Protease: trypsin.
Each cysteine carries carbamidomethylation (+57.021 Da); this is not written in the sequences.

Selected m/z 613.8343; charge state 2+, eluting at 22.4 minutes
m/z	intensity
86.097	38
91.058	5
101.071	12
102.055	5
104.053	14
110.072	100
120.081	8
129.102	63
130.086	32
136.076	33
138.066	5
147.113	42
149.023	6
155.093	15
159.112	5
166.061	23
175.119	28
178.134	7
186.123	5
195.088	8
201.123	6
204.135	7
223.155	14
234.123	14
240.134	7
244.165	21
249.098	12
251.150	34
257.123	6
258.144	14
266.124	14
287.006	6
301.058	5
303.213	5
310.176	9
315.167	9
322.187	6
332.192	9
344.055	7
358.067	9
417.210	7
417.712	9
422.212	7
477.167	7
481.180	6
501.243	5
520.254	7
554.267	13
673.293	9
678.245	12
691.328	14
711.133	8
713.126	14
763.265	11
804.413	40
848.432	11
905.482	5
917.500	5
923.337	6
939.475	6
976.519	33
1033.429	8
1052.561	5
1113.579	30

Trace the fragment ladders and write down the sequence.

The precursor is at m/z 613.8343, its charge is 2+, and its neutral mass is 1225.654 Da.

y series, read from the C-terminus, starting from water plus a proton (19.018):
y1 147.113: +128.095 = K
y2 310.176: +163.063 = Y
y ion 905.482: +595.306 = an unresolved gap
y ion 976.519: +71.037 = A
y ion 1113.579: +137.060 = H
From the final y ion to the full peptide (MH+): 113.08 = L/I

b ions, from the N-terminus, starting at a proton (1.007):
b2 251.150: +250.143 = maybe H + L/I; order not shown
b3 322.187: +71.037 = A
b ion 804.413: +482.226 = an unresolved gap
b ion 917.500: +113.087 = L/I
Gap between the last b ion and the whole peptide (MH+, less water): 291.15 = maybe K + Y; order not shown

That gives LHA{482.226}LYK; these steps do not settle the rest. Read L as L or I.

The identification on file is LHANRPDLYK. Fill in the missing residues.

NRPD accounts for the 482.226 gap (calc. 482.224).
The peptide's calculated mass is 1225.657 Da.

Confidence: near certain
Peak annotations: imm H = 110.072, y(1)-H2O = 129.102, y(1) = 147.113, b(7) = 804.413, imm L/I = 86.097, b(2) = 251.150, imm Y = 136.076, y(8) = 976.519, y(1)-NH3 = 130.086, y(9) = 1113.579, a(2) = 223.155, y(2) = 310.176, b(3) = 322.187, b(8) = 917.500, y(7) = 905.482